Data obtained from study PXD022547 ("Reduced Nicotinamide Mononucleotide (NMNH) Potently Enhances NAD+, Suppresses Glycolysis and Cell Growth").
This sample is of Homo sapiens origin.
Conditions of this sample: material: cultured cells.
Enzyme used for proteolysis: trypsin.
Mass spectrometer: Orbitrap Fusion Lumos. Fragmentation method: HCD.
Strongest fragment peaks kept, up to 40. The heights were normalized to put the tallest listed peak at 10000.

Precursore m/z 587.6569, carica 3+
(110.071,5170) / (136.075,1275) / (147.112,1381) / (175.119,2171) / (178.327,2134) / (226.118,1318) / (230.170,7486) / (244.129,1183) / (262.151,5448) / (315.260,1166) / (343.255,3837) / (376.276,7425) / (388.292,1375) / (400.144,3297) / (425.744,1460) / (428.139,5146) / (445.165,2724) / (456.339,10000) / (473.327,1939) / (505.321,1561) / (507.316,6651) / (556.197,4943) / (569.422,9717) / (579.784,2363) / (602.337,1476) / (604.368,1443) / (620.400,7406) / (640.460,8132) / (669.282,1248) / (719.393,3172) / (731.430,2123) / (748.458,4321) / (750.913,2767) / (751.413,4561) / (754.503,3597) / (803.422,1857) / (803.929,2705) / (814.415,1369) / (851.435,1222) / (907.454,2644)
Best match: [TMT6plex]-SSLAEYFK[TMT6plex]DSR
Estimated confidence: 60%
Close rivals: n/a
Measured neutral mass: 1759.949 Da
Fragment matches:
175.119	y1+
262.151	y2+
136.075	immonium Y
230.170	tag ion